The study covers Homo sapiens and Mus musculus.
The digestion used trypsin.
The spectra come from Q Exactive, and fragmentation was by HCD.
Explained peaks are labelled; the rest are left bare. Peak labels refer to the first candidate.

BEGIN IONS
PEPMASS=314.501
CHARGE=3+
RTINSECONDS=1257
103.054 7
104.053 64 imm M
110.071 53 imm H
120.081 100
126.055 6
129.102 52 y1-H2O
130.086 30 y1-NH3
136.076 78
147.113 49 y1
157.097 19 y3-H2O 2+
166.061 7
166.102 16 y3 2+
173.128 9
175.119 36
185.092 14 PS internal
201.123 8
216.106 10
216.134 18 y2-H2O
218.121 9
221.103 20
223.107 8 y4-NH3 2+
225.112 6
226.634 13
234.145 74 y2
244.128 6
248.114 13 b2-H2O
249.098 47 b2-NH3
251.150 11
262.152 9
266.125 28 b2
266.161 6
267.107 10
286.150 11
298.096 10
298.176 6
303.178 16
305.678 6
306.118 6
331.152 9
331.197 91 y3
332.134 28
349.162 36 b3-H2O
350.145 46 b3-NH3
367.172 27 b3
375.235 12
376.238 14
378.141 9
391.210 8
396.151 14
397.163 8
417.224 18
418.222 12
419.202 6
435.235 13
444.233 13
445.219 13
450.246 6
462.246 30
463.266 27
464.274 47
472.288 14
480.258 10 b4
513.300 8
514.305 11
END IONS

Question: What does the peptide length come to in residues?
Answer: 8 residues long.

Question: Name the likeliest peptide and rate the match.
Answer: QHTIMPSK
Probability correct: 99%

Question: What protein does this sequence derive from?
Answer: S-methyl-5'-thioadenosine phosphorylase (MTAP, Q13126, Homo sapiens), residues 64 to 71; the same sequence is also encoded elsewhere (other genes: 1).

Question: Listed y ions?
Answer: y1, y2 and y3.